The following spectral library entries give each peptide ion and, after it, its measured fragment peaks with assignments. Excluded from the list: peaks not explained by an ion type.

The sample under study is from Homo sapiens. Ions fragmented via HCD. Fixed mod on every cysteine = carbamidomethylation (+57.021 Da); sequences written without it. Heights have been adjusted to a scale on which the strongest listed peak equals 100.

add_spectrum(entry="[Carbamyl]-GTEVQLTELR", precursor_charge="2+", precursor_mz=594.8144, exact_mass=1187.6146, mzs=np.array([84.045, 86.097, 101.071, 102.055, 174.088, 175.119, 184.072, 202.083, 203.103, 213.087, 215.139, 231.098, 243.135, 288.203, 313.114, 331.125, 371.217, 412.183, 417.245, 430.192, 518.296, 631.378, 741.419, 742.412, 759.434, 858.503, 883.424, 987.537]), intensities=np.array([11, 57, 5, 29, 4, 29, 26, 17, 4, 12, 10, 11, 3, 31, 73, 52, 4, 5, 13, 14, 39, 49, 10, 17, 100, 51, 5, 9]), ann=["imm. E-H2O", "imm. L/I", "imm. Q", "imm. E", "a2", "y1", "b2-H2O", "b2", "int TE-CO", "int TE-H2O", "int LT", "int TE", "int EL", "y2", "b3-H2O", "b3", "y6-H2O²⁺", "b4-H2O", "y3", "b4", "y4", "y5", "y6-H2O", "y6-NH3", "y6", "y7", "b8-H2O", "y8"])
Conf.: confident, 99%

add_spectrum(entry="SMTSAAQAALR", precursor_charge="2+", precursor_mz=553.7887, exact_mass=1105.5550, mzs=np.array([143.082, 161.093, 171.077, 175.120, 189.087, 191.086, 219.081, 230.114, 233.096, 271.142, 288.205, 302.116, 320.130, 331.162, 359.241, 389.151, 430.279, 435.746, 444.749, 460.189, 501.265, 541.313, 544.784, 558.339, 629.376, 700.413, 769.433, 787.447, 870.485, 871.469, 888.494]), intensities=np.array([54, 6, 11, 14, 7, 60, 40, 4, 5, 2, 7, 7, 13, 2, 10, 7, 29, 11, 4, 7, 7, 5, 8, 32, 79, 54, 5, 79, 5, 4, 100]), ann=["int AA", "int TS-CO", "int TS-H2O", "y1", "int TS", "a2", "b2", "int SAA", "int MT", "int AAQ", "y2", "b3-H2O", "b3", "int TSAA", "y3", "b4-H2O", "y4", "y9-H2O²⁺", "y9²⁺", "b5-H2O", "y10-H2O²⁺", "y5-NH3", "p-H2O²⁺", "y5", "y6", "y7", "y8-H2O", "y8", "y9-H2O", "y9-NH3", "y9"])
Conf.: confident, 99%